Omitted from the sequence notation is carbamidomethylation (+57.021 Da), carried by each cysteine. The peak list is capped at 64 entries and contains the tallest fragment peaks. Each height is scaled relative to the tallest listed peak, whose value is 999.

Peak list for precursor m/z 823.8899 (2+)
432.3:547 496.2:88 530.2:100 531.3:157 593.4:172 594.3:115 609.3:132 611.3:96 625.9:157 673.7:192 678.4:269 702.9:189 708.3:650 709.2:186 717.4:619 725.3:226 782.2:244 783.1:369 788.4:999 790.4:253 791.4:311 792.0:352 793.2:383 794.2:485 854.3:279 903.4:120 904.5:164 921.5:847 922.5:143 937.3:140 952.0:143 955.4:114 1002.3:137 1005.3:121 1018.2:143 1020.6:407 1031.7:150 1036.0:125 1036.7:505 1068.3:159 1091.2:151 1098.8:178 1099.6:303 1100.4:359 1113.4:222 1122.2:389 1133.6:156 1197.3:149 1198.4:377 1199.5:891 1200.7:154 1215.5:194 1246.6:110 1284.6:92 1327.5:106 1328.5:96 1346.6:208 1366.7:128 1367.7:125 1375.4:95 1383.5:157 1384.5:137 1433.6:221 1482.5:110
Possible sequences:
* VNSM[+15.9949]YDQDFVSVVK [confident, 99%]
Theoretical neutral mass: 1645.7658 Da; Cleavages seen: 9 of 13; Protein's organism: Bacillus subtilis; Precursor neutral mass: 1645.765 Da; Order taken from the database: V1-N2, S11-K14
Ion assignments: 432.3 = y4; 531.3 = y5; 611.3 = b5; 678.4 = y6; 708.3 = b6-H2O or y12-H2O++; 717.4 = y12++; 793.2 = y7; 854.3 = b7; 921.5 = y8; 922.5 = y8 13C; 1036.7 = y9; 1199.5 = y10; 1215.5 = b10; 1284.6 = b11-H2O; 1346.6 = y11; 1383.5 = b12-H2O; 1433.6 = y12; 1482.5 = b13-H2O

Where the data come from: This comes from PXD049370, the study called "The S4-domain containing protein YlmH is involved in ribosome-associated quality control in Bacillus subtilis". The sample was prepared from Bacillus subtilis subsp. subtilis str. 168. Recorded for this sample: strain: 168; material: cells; medium: LB; extract: anti-FLAG affinity pull-down, in-gel tryptic digest. Enzymatic digestion was performed using trypsin. Acquired on Q Exactive Plus. Fragment tolerance: 0.5 m/z.